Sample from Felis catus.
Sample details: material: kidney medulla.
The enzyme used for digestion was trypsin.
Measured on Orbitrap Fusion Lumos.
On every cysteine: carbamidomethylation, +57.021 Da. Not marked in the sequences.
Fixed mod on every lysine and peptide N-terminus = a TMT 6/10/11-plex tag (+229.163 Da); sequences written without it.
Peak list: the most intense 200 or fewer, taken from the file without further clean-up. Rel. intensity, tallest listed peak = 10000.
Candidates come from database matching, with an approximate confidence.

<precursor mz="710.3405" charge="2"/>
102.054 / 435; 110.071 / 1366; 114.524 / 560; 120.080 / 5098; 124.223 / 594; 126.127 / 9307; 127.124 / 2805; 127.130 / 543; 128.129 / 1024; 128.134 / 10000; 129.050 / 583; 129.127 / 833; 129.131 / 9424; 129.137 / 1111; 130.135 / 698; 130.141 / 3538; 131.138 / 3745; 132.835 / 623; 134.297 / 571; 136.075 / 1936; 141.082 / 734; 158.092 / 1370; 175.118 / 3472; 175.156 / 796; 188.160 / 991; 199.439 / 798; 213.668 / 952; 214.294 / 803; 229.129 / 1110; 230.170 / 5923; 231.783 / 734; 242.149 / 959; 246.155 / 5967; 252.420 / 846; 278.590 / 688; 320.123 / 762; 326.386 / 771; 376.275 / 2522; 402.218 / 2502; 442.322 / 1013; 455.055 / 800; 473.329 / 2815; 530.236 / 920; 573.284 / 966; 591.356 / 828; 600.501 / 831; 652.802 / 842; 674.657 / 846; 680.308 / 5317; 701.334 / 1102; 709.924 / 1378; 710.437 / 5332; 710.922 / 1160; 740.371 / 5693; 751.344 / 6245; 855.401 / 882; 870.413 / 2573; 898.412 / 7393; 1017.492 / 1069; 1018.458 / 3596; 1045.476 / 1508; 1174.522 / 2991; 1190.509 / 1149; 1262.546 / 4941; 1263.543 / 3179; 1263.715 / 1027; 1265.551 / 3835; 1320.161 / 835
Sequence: GDYDAFFEAR
Chance of being right: 0.99
PTMs: only the fixed ones | Elemental formula: C62[13C]4H91N14[15N]O20 | Monoisotopic mass: 1418.6669 Da | Precursor error: -0.3 ppm | Explained intensity: 69% | Cleavages seen: 8 of 9 | Precursor neutral mass: 1418.666 Da | Residues the ladder does not order: G1-D2
Peak assignments: 102.054: imm(E), 120.080: imm(F), 126.127: tag reporter, 127.124: tag reporter, 127.130: tag reporter, 128.129: tag reporter, 128.134: tag reporter, 129.127: tag reporter, 129.131: tag reporter, 129.137: tag reporter, 130.135: tag reporter, 130.141: tag reporter, 131.138: tag reporter, 136.075: imm(Y), 158.092: y1-17, 175.118: y1, 229.129: y2-17, 230.170: intact tag, 246.155: y2, 402.218: b2, 680.308: b4, 701.334: precursor-18^2, 740.371: y6, 751.344: b5, 855.401: y7, 870.413: a6, 898.412: b6, 1017.492: a7, 1018.458: y8, 1045.476: b7, 1174.522: b8